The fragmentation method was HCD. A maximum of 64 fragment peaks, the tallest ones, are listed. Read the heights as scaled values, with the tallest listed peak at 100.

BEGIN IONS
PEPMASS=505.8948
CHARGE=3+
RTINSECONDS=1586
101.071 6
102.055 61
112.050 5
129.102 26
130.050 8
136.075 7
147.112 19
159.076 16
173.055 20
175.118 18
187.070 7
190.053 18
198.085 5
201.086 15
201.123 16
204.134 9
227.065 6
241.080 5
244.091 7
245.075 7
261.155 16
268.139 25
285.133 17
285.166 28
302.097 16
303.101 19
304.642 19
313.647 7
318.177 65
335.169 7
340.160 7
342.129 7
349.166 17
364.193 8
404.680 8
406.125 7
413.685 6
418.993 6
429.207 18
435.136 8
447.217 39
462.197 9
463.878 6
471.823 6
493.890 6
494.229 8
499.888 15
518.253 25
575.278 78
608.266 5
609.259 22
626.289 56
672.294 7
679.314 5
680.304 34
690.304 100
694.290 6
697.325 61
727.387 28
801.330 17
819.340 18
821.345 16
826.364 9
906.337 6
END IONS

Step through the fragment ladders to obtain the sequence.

The neutral mass of the precursor (m/z 505.8948, 3+) is 1514.663 Da.

Take water plus a proton (19.018) as the start and read the y series from the C-terminus:
y1 147.112: +128.094 = K
y2 204.134: +57.022 = G
y3 261.155: +57.021 = G
y4 318.177: +57.022 = G
y5 447.217: +129.040 = E
y6 518.253: +71.036 = A
y7 575.278: +57.025 = G
y8 690.304: +115.026 = D
y9 819.340: +129.036 = E
Beyond the last y ion, up to the whole peptide (MH+): 696.33 = an unassigned stretch

b series, read from the N-terminus, beginning at a proton (1.007):
b2 285.166: +284.159 = a mass that would fit Q + R
b(n) 626.289: +341.123 = an unassigned stretch
b(n) 697.325: +71.036 = A
b(n) 826.364: +129.039 = E

Result: (284.159 Da)(341.123 Da)AEDGAEGGGK, incomplete where a mass is shown.

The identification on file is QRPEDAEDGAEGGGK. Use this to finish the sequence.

QR accounts for the 284.159 gap (calc. 284.160).
PED accounts for the 341.123 gap (calc. 341.122).
Calculated mass 1514.660 Da; observed 1514.663 Da.

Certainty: 99%
Peak labels: y1 at 147.11 | y2 at 204.13 | y3 at 261.16 | y4 at 318.18 | y5 at 447.22 | y6 at 518.25 | y7 at 575.28 | y8 at 690.30 | y9 at 819.34 | b2 at 285.17 | b5 at 626.29 | b5++ at 313.65 | b6 at 697.33 | b6++ at 349.17 | b7 at 826.36 | b7++ at 413.69 | y1-H2O at 129.10 | y5-H2O at 429.21 | y8-H2O at 672.29 | y9-H2O at 801.33 | b2-NH3 at 268.14 | b4-NH3 at 494.23 | b5-NH3 at 609.26 | b5-H2O++ at 304.64 | b6-H2O at 679.31 | b6-NH3 at 680.30 | b6-H2O++ at 340.16 | b7-H2O++ at 404.68 | b8-H2O++ at 462.20 | a1 at 101.07 | precursor-H2O+++ at 499.89 | internal-DA-CO at 159.08 | internal-DG at 173.06 | internal-DA at 187.07 | internal-AE at 201.09 | internal-ED-H2O at 227.07 | internal-DGA at 244.09 | internal-ED at 245.08 | internal-EDG at 302.10 | internal-PED at 342.13 | imm E at 102.06